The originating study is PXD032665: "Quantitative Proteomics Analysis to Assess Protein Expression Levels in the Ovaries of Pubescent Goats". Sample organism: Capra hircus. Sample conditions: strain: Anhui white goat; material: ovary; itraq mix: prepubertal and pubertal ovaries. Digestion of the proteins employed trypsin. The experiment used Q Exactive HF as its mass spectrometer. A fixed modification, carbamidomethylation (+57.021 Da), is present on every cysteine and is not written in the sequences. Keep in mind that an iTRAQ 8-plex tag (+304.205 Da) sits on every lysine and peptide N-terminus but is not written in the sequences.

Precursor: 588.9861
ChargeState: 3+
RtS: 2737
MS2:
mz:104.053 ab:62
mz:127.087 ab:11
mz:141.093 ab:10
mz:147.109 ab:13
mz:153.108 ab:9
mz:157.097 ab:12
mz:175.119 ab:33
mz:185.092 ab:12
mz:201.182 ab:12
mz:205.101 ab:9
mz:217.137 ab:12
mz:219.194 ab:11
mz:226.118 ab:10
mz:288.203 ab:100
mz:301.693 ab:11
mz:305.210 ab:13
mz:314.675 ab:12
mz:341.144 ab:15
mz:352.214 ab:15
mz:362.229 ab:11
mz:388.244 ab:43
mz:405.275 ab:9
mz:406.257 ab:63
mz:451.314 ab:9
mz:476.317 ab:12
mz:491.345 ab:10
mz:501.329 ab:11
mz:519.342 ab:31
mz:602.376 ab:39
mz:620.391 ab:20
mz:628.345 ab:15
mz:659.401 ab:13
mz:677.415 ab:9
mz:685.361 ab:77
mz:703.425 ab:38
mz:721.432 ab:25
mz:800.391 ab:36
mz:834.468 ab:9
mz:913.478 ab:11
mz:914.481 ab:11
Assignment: TITTMIDGPQDLR
Confidence: near certain, 99%
Error: -1.7 ppm
Share of listed intensity explained: 73%
Backbone bonds with an ion: 10 of 12
Protein match: Tenascin XB (A0A8C2SAQ2)
Location: 758-770
Neutral mass: 1763.936 Da
Order not shown by the fragments: P9-D11
Fragment annotation: imm(M) = 104.053, y1 = 175.119, internal PQ = 226.118, y2 = 288.203, whole tag = 305.210, y5^2 = 314.675, internal PQD = 341.144, b1 = 406.257, a2 = 491.345, b2-H2O = 501.329, b2 = 519.342, b3-H2O = 602.376, b3 = 620.391, y5 = 628.345, y6 = 685.361, b4-H2O = 703.425, b4 = 721.432, y7 = 800.391, b5-H2O = 834.468, y8 = 913.478, y8 isotope = 914.481